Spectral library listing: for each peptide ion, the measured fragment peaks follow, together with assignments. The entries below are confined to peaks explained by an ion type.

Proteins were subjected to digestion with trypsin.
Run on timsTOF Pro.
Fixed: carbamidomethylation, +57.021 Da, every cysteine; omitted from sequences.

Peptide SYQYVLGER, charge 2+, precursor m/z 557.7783
223.105 101 a2
251.099 62 b2
292.126 39 internal YQ
344.153 85 y3-NH3
361.181 184 y3
379.160 26 b3
391.195 53 internal QYV
424.215 21 y7-NH3^2
457.237 63 y4-NH3
474.264 522 y4
573.333 609 y5
718.377 36 y6-H2O
736.396 999 y6
846.444 40 y7-H2O
847.427 262 y7-NH3
864.456 495 y7
Confidence: 99%

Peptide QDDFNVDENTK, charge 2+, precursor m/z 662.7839
341.107 263 b3-H2O
342.091 120 b3-NH3
362.202 210 y3
473.232 115 y4-H2O
489.158 169 b4-NH3
491.244 287 y4
589.243 120 y5-NH3
602.218 228 b5-H2O
603.199 95 b5-NH3
606.272 999 y5
653.778 447 precursor-H2O^2
654.277 523 precursor-NH3^2
702.277 185 b6-NH3
705.338 874 y6
816.319 91 b7-H2O
819.375 778 y7
966.441 225 y8
1081.472 484 y9
Confidence: 99%

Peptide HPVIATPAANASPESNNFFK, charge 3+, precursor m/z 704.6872
447.269 107 b4
477.758 121 b10-H2O^2
522.277 215 b11^2
565.793 85 b12^2
601.338 405 b6-H2O
619.350 566 b6
669.334 79 y5
756.366 288 y6
769.430 80 b8-H2O
787.443 411 b8
858.479 140 b9
859.482 140 b9 isotope
885.407 269 y7
972.523 68 b10
982.456 999 y8
1069.484 285 y9
Confidence: 99%

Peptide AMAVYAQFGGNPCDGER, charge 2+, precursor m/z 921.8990
274.119 207 b3
345.196 101 a4
361.179 177 y3
373.188 322 b4
405.210 145 internal AVYA
476.206 102 y4
508.253 177 a5
536.250 344 b5
579.292 86 a6
607.287 294 b6
636.236 128 y5
718.324 107 b7-NH3
733.291 999 y6
735.346 282 b7
882.416 303 b8
904.353 398 y8
939.435 104 b9
961.373 977 y9
1108.440 758 y10
1236.506 492 y11
1307.539 539 y12
1470.603 861 y13
1569.658 234 y14
1640.705 129 y15
1842.786 656 precursor
Confidence: 99%

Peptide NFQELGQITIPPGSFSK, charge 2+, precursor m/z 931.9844
390.176 30 b3
468.243 12 y4
486.230 11 internal PPGSF
502.191 15 b4-NH3
519.216 94 b4
604.303 19 y6-H2O
615.272 15 b5-NH3
622.314 57 y6
632.300 73 b5
689.321 31 b6
719.368 999 y7
800.351 19 b7-NH3
817.381 67 b7
832.451 55 y8
1013.498 83 b9-H2O
1031.510 39 b9
1046.583 56 y10
1126.582 104 b10-H2O
1144.596 42 b10
1174.645 21 y11
1231.660 69 y12
1344.746 22 y13
1473.800 16 y14
1583.826 18 y15-H2O
1601.851 24 y15
Confidence: 99%

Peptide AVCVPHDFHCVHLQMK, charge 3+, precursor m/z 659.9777
331.139 100 b3
350.142 78 internal PHD
389.185 46 y3-NH3
406.209 57 y3
519.294 110 y4
634.267 57 internal PHDFH
656.349 123 y5
755.423 44 y6
794.303 72 internal PHDFHC
895.901 72 y14-NH3^2
915.454 77 y7
1052.506 80 y8
1199.576 88 y9
1314.608 126 y10
1433.640 47 y11-H2O
1451.659 374 y11
1531.695 136 y12-NH3
1548.713 999 y12
1647.780 154 y13
1807.811 337 y14
1906.862 156 y15
Confidence: 99%